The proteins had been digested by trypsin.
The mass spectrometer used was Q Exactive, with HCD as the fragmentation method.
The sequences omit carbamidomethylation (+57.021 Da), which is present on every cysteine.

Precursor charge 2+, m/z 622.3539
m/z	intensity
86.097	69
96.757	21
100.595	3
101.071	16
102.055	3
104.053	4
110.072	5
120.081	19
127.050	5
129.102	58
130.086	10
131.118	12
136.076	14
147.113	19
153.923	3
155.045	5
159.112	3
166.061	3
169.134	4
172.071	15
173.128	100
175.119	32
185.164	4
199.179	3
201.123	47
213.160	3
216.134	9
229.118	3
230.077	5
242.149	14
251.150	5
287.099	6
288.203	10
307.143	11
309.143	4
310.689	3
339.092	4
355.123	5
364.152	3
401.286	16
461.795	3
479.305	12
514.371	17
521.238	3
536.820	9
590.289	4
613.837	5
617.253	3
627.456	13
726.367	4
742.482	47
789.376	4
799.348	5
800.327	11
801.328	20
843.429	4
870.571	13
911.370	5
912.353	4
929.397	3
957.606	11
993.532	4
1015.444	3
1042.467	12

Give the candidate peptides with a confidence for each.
{"GNDSKDIIILR": "secure"}

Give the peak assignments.
- y1, 175.119
- y2, 288.203
- y3, 401.286
- y4, 514.371
- y5, 627.456
- y6, 742.482
- y7, 870.571
- y8, 957.606
- y8^2, 479.305
- y9^2, 536.820
- b2, 172.071
- b3, 287.099
- b6, 617.253
- b2-NH3, 155.045
- precursor-NH3^2, 613.837
- imm L/I, 86.097